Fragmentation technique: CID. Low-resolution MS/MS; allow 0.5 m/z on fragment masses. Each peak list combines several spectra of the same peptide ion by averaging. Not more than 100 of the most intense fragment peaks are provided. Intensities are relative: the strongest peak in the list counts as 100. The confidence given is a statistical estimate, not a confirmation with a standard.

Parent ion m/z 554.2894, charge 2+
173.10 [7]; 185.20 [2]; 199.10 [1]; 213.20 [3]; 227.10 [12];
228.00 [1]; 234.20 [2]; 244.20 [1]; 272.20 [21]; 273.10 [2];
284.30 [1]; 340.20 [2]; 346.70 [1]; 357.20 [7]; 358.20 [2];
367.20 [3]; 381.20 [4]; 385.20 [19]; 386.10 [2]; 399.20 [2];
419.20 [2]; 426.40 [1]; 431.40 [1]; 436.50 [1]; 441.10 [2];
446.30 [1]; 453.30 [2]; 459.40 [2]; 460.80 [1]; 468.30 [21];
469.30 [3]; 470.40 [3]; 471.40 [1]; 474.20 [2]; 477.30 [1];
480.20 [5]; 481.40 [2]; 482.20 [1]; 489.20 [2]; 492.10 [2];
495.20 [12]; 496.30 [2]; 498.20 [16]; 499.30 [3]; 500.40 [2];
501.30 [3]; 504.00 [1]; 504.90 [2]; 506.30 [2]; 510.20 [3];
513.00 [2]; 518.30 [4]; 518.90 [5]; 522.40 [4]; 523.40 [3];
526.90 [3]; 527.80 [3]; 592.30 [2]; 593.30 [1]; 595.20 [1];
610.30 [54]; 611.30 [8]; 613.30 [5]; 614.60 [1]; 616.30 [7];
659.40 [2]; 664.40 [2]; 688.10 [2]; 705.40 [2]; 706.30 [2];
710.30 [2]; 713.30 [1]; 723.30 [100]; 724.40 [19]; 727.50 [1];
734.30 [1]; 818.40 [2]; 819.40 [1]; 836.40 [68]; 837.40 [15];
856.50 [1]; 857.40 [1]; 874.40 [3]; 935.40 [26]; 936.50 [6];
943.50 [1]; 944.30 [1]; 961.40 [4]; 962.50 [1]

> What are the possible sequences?
1. TAVIIDNM[+15.9949]SK [0.99]

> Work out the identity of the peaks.
173.10 = b2; 272.20 = b3; 357.20 = a4; 367.20 = b4-18; 381.20 = y3; 385.20 = b4; 386.10 = b4 13C; 468.30 = y8^2+; 470.40 = a5; 480.20 = b5-18; 481.40 = b5-18 13C; 495.20 = y4; 496.30 = y4 13C; 498.20 = b5; 499.30 = b5 13C; 610.30 = y5; 611.30 = y5 13C; 613.30 = b6; 723.30 = y6; 724.40 = y6 13C; 836.40 = y7; 837.40 = y7 13C; 874.40 = b8; 935.40 = y8; 936.50 = y8 13C; 961.40 = b9; 962.50 = b9 13C

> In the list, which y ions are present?
y3, y4, y5, y6, y7 and y8.